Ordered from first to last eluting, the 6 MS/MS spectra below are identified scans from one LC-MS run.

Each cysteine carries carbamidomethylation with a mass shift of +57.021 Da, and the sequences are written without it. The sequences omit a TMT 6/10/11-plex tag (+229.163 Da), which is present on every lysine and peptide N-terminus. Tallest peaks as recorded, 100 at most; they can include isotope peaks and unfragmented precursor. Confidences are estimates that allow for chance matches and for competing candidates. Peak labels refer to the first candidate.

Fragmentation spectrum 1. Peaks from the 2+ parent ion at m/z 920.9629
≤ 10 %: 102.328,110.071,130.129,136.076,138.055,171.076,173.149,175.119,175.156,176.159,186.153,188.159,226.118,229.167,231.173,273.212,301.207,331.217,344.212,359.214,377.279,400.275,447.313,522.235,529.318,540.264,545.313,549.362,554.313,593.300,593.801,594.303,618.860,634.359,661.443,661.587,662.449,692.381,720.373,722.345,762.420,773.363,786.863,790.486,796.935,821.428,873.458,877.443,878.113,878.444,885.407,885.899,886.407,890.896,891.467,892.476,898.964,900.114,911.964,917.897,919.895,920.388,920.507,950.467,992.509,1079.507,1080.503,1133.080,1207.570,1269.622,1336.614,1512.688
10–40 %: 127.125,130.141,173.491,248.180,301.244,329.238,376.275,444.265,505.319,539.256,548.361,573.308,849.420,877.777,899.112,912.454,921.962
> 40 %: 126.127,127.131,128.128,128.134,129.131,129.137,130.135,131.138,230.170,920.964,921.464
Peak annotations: 376.275 y1, 505.319 y2, 634.359 y3, 762.420 y4, 891.467 y5, 992.509 y6, 1512.688 y10, 329.238 b1, 444.265 b2, 573.308 b3, 720.373 b4, 849.420 b5, 950.467 b6, 1079.507 b7, 1207.570 b8, 1336.614 b9, 873.458 y5-H2O, 301.244 a1, 545.313 a3, 692.381 a4, 821.428 a5, 911.964 prec-H2O++, 912.454 prec-NH3++, 920.964 prec++, 230.170 cleaved tag, 126.127 reporter, 127.125 reporter, 127.131 reporter, 128.128 reporter, 128.134 reporter, 129.131 reporter, 129.137 reporter, 130.129 reporter, 130.135 reporter, 130.141 reporter, 131.138 reporter, 231.173 cleaved tag M+1, 377.279 y1 M+1, 892.476 y5 M+1, 921.464 prec++ M+1, 921.962 prec++ M+2, 1080.503 b7 M+1
Possible peptides:
* VDEFETEQEEK, probability 99%
Formula: C74[13C]8H127N15[15N]2O30
Explained intensity: 75%
Observed mass: 1839.911 Da

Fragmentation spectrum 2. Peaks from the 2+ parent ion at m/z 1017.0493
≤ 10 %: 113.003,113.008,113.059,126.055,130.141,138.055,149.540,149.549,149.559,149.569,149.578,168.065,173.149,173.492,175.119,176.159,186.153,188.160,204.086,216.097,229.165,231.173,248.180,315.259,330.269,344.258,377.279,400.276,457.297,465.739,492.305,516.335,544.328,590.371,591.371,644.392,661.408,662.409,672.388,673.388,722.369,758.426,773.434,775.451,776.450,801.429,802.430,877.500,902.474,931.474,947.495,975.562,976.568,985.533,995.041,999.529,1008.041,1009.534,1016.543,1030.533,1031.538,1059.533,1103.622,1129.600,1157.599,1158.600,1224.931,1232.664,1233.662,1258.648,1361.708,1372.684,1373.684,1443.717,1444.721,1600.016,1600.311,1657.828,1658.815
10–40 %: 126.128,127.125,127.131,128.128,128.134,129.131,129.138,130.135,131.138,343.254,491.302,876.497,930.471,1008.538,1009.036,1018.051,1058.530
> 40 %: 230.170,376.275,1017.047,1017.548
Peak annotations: 376.275 y1, 491.302 y2, 590.371 y3, 661.408 y4, 775.451 y5, 876.497 y6, 975.562 y7, 1103.622 y8, 1232.664 y9, 1361.708 y10, 343.254 b1, 400.276 b2, 457.297 b3, 544.328 b4, 672.388 b5, 801.429 b6, 930.471 b7, 1058.530 b8, 1157.599 b9, 1258.648 b10, 1372.684 b11, 1443.717 b12, 1657.828 b14, 758.426 y5-NH3, 315.259 a1, 516.335 a4, 644.392 a5, 773.434 a6, 902.474 a7, 1030.533 a8, 1129.600 a9, 1008.041 prec-H2O++, 1008.538 prec-NH3++, 1017.047 prec++, 216.097 SQ internal, 230.170 cleaved tag, 126.128 reporter, 127.125 reporter, 127.131 reporter, 128.128 reporter, 128.134 reporter, 129.131 reporter, 129.138 reporter, 130.135 reporter, 130.141 reporter, 131.138 reporter, 231.173 cleaved tag M+1, 344.258 b1 M+1, 377.279 y1 M+1, 492.305 y2 M+1, 591.371 y3 M+1, 662.409 y4 M+1, 673.388 b5 M+1, 776.450 y5 M+1, 802.430 b6 M+1, 877.500 y6 M+1, 931.474 b7 M+1, 976.568 y7 M+1, 1009.036 prec-NH3++ M+1, 1009.534 prec-NH3++ M+2, 1017.548 prec++ M+1, 1018.051 prec++ M+2, 1031.538 a8 M+1, 1059.533 b8 M+1, 1158.600 b9 M+1, 1233.662 y9 M+1, 1373.684 b11 M+1, 1444.721 b12 M+1
Possible peptides:
* LGGSQEEQVTNAVDK, probability 99%
Formula: C80[13C]8H147N21[15N]2O31
Explained intensity: 92%
Observed mass: 2032.084 Da

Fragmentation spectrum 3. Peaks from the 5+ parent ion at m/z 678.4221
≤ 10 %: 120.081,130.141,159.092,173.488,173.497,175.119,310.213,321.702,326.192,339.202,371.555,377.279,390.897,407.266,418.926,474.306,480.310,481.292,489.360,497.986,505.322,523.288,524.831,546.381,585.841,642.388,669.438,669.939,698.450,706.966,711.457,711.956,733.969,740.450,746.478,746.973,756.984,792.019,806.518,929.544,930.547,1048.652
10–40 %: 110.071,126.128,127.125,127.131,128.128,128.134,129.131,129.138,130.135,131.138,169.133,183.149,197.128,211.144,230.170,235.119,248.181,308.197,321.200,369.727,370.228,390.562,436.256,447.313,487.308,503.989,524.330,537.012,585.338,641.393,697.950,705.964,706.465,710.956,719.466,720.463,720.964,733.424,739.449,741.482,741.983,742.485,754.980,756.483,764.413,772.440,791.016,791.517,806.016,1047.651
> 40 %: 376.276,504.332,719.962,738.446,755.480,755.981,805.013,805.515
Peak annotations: 376.276 y1, 504.332 y2, 641.393 y3, 321.200 y3++, 738.446 y4, 369.727 y4++, 1047.651 y7, 524.330 y7++, 669.438 b8++, 719.962 b9++, 480.310 b9+++, 755.480 b10++, 503.989 b10+++, 805.013 b11++, 537.012 b11+++, 487.308 y2-NH3, 710.956 b9-H2O++, 746.478 b10-H2O++, 746.973 b10-NH3++, 169.133 VP-CO internal, 183.149 PI-CO internal, 197.128 VP internal, 211.144 PI internal, 235.119 PH internal, 308.197 PIP internal, 310.213 LPV internal, 339.202 PIQ internal, 407.266 VPPI internal, 436.256 PPIQ internal, 523.288 PPIQS internal, 110.071 imm H, 230.170 cleaved tag, 126.128 reporter, 127.125 reporter, 127.131 reporter, 128.128 reporter, 128.134 reporter, 129.131 reporter, 129.138 reporter, 130.135 reporter, 130.141 reporter, 131.138 reporter, 321.702 y3++ M+1, 370.228 y4++ M+1, 377.279 y1 M+1, 524.831 y7++ M+1, 669.939 b8++ M+1, 711.457 b9-H2O++ M+1, 711.956 b9-H2O++ M+2, 720.463 b9++ M+1, 720.964 b9++ M+2, 739.449 y4 M+1, 740.450 y4 M+2, 755.981 b10++ M+1, 756.483 b10++ M+2, 756.984 b10++ M+3, 805.515 b11++ M+1, 806.016 b11++ M+2, 806.518 b11++ M+3, 1048.652 y7 M+1
Possible peptides:
* SKRPIPISTAVPPIQSPLPVIPHQK, probability 99%
Formula: C149[13C]12H270N37[15N]3O38
Explained intensity: 74%
Observed mass: 3387.074 Da

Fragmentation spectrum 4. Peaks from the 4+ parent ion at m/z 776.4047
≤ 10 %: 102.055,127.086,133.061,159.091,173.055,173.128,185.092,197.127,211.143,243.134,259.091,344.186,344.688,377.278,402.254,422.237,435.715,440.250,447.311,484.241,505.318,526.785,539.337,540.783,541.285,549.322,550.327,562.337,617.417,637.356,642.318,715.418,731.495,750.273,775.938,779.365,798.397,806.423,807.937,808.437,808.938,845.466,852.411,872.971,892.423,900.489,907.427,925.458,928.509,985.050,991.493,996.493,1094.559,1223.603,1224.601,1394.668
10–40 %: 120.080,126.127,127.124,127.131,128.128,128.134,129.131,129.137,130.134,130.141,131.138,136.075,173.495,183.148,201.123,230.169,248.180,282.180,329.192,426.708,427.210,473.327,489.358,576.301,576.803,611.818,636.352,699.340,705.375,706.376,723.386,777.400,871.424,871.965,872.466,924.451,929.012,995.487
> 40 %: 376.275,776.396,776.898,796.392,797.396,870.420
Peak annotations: 329.192 y3, 642.318 y6, 699.340 y7, 796.392 y8, 924.451 y9, 995.487 y10, 1094.559 y11, 1223.603 y12, 402.254 b2, 549.322 b3, 636.352 b4, 723.386 b5, 870.420 b6, 779.365 y8-NH3, 907.427 y9-NH3, 705.375 b5-H2O, 806.423 b6-CH4SO, 852.411 b6-H2O, 282.180 PLA internal, 440.250 PLAAS internal, 102.055 imm E, 120.080 imm F, 230.169 cleaved tag, 126.127 reporter, 127.124 reporter, 127.131 reporter, 128.128 reporter, 128.134 reporter, 129.131 reporter, 129.137 reporter, 130.134 reporter, 130.141 reporter, 131.138 reporter, 550.327 b3 M+1, 637.356 b4 M+1, 706.376 b5-H2O M+1, 797.396 y8 M+1, 798.397 y8 M+2, 871.424 b6 M+1, 925.458 y9 M+1, 996.493 y10 M+1, 1224.601 y12 M+1
Possible peptides:
* ATFSSM[+15.9949]PLAASISAVSLEVAQPGPSEGPR, probability 99%
Formula: C132[13C]4H221N34[15N]O45S
Explained intensity: 51%
Observed mass: 3101.590 Da

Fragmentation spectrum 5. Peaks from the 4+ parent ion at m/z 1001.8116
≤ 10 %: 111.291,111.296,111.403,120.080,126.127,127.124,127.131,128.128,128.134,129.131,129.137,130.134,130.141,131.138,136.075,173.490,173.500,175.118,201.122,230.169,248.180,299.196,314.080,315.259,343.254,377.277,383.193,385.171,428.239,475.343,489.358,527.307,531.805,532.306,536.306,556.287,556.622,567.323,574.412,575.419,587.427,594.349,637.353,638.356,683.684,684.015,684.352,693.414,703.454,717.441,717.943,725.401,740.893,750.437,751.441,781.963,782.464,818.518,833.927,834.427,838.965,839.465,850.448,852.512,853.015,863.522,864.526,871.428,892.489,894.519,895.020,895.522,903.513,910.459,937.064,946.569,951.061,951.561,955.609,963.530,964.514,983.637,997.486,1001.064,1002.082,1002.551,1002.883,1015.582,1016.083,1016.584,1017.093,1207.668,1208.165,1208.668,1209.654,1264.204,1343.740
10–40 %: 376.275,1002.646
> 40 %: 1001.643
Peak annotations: 376.275 y1, 536.306 y2, 637.353 y3, 750.437 y4, 863.522 y5, 850.448 b6, 963.530 b7, 717.441 b9++, 781.963 b10++, 894.519 b12++, 951.061 b13++, 1015.582 b14++, 1207.668 b18++, 1264.204 b19++, 385.171 PTAD internal, 120.080 imm F, 230.169 cleaved tag, 126.127 reporter, 127.124 reporter, 127.131 reporter, 128.128 reporter, 128.134 reporter, 129.131 reporter, 129.137 reporter, 130.134 reporter, 130.141 reporter, 131.138 reporter, 377.277 y1 M+1, 638.356 y3 M+1, 717.943 b9++ M+1, 751.441 y4 M+1, 782.464 b10++ M+1, 864.526 y5 M+1, 895.020 b12++ M+1, 895.522 b12++ M+2, 951.561 b13++ M+1, 1016.083 b14++ M+1, 1016.584 b14++ M+2, 1017.093 b14++ M+3, 1208.165 b18++ M+1, 1208.668 b18++ M+2
Possible peptides:
* EAFSSVIIKEPQIEPTADLTGITNQLITCK, probability 99%
Formula: C170[13C]12H302N39[15N]3O55S
Explained intensity: 40%
Observed mass: 4003.217 Da

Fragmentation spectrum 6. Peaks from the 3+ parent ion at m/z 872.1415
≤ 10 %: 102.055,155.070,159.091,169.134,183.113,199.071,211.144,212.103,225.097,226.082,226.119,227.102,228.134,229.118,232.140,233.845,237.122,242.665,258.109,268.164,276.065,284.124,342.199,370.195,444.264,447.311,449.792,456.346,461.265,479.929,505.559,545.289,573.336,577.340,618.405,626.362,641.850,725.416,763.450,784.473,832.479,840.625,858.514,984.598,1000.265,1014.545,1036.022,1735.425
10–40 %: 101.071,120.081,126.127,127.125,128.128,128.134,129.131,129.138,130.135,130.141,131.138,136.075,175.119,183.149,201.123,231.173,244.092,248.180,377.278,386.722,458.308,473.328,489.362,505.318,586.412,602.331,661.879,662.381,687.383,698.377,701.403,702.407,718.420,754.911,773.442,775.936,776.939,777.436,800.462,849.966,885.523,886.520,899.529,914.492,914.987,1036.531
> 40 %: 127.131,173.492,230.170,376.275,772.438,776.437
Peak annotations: 175.119 y1, 232.140 y2, 458.308 y4, 573.336 y5, 687.383 y6, 800.462 y7, 899.529 y8, 444.264 b2, 602.331 b4, 701.403 b5, 772.438 b6, 885.523 b7, 984.598 b8, 101.071 imm Q, 230.170 cleaved tag, 126.127 reporter, 127.125 reporter, 127.131 reporter, 128.128 reporter, 128.134 reporter, 129.131 reporter, 129.138 reporter, 130.135 reporter, 130.141 reporter, 131.138 reporter, 231.173 cleaved tag M+1, 702.407 b5 M+1, 773.442 b6 M+1, 886.520 b7 M+1
Possible peptides:
* VDASVALVCDLQNTVINDLIGR, probability 99%
Formula: C109[13C]4H193N30[15N]O37S
Explained intensity: 42%
Observed mass: 2613.403 Da

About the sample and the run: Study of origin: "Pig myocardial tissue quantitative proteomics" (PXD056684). Material from Sus scrofa domesticus was analysed. Recorded for this sample: strain: Large White; material: myocardial tissue. Enzyme: trypsin. The measurements used Orbitrap Fusion as the mass spectrometer and HCD for fragmentation.